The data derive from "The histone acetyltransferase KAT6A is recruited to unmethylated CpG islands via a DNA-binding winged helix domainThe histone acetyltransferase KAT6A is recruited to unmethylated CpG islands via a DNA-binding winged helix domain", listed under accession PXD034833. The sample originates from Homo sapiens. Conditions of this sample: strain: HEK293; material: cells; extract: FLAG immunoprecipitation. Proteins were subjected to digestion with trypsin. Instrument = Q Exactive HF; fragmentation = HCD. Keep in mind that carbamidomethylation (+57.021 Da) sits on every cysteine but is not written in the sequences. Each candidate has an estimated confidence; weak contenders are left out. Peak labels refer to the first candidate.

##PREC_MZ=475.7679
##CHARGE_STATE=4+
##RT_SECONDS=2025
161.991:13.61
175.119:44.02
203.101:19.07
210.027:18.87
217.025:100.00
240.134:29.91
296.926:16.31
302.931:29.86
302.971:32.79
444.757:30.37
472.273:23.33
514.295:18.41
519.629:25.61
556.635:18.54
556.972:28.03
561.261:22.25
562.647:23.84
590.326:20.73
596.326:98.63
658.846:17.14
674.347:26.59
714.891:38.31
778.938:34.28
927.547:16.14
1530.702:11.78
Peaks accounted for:
y1 +R	175.119
y4 +EQE	561.261
y5 +I	674.347
y11^2	714.891
y12^2 +K	778.938
y12^3	519.629
y13^3 +E	562.647
y14^3 +T	596.326
b4	472.273
Best match: ITEKLEKQQKIEQER (0.99)
Mods: none | Calculated mass: 1899.0425 Da | Precursor error: -0.0 ppm | Intensity explained: 44% | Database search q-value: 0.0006 | Taxon: Homo sapiens | Order not fixed by the main ion series: L5-K10, E12-E14